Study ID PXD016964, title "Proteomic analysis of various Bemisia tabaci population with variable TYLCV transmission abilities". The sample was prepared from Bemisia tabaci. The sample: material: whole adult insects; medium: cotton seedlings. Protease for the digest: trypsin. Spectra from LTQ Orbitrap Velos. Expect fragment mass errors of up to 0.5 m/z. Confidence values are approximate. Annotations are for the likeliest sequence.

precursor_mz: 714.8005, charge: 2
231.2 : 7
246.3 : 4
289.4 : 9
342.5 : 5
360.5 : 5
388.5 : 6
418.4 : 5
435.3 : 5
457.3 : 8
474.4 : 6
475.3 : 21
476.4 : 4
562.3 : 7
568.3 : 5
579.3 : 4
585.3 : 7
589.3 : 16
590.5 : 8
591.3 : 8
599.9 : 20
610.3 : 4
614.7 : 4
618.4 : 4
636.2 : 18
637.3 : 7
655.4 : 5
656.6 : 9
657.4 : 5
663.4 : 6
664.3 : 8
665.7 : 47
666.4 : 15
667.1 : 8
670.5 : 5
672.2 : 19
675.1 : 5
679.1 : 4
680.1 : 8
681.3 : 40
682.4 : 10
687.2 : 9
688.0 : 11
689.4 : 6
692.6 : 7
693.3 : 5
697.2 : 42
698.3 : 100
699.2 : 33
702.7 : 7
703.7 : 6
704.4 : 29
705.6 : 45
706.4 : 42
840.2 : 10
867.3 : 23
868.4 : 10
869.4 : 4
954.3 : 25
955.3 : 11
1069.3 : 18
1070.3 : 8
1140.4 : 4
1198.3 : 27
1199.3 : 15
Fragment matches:
705.6	prec-H2O++
704.4	y6
1198.3	y10
954.3	y8 or b8
867.3	y7
475.3	y4
599.9	y10++
1069.3	y9
589.3	y5
1199.3	y10 isotope
840.2	b7
868.4	y7 isotope
289.4	y2
687.2	y6-NH3
664.3	y11++
1070.3	y9 isotope
231.2	b2
562.3	b5
1140.4	b10
476.4	y4 isotope
Candidates:
- TEEDSYDNSVNR	99%
PTMs: none
Theoretical neutral mass: 1427.5801 Da
Matched intensity: 36%
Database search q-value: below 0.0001
Protein match: Uncharacterized protein (BEMITA_LOCUS8487, A0A9P0AFK5)
Position in protein: 136-147
Measured neutral mass: 1427.586 Da
Order taken from the database: D4-S5, S9-V10, N11-R12